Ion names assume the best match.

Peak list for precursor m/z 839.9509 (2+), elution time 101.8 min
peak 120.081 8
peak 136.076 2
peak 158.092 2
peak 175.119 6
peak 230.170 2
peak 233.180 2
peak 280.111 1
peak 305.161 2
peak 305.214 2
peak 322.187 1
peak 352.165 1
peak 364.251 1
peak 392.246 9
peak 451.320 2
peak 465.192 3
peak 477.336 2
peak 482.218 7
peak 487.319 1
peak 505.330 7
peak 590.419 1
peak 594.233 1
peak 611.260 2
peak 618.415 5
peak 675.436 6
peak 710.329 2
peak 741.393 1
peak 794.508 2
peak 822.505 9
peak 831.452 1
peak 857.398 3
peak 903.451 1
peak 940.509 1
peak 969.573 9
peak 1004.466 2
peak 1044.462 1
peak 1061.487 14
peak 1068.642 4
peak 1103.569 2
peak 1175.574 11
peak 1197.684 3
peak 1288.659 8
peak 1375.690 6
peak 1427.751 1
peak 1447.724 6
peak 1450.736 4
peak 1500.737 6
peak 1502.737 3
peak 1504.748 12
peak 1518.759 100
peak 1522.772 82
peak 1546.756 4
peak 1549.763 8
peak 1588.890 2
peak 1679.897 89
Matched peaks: imm(F) (120.081), y1-NH3 (158.092), y1 (175.119), y2-NH3 (305.161), tag ion (305.214), y2 (322.187), int(GFF) (352.165), a1 (364.251), b1 (392.246), y3-NH3 (465.192), a2 (477.336), y3 (482.218), b2-H2O (487.319), b2 (505.330), a3 (590.419), y4-NH3 (594.233), y4 (611.260), b3 (618.415), b4 (675.436), y5 (710.329), a5 (794.508), b5 (822.505), y6 (857.398), b6 (969.573), y7 (1004.466), y8-NH3 (1044.462), y8 (1061.487), b7 (1068.642), b8 (1197.684)
Possible sequences:
1) [+304.2071]-SIIGFFVEC[+57.0215]FR	0.99
Modified residues: a TMTpro tag on the N-terminus and carbamidomethylation on C9; Precursor error: -0.1 ppm; Bond coverage: 10 of 10; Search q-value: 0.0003; Source protein: A-type potassium channel modulatory protein DPP6 (Dpp6, P46101)

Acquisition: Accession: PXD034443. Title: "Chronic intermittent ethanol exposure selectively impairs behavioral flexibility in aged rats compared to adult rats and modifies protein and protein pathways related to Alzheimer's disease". Sampled organism(s): Rattus norvegicus. Recorded for this sample: material: hippocampus; time: aged (70 weeks old at start); tmt mix: ethanol gavage and water gavage rats; fraction: 2. Protease used: trypsin. Spectra were acquired on Q Exactive HF.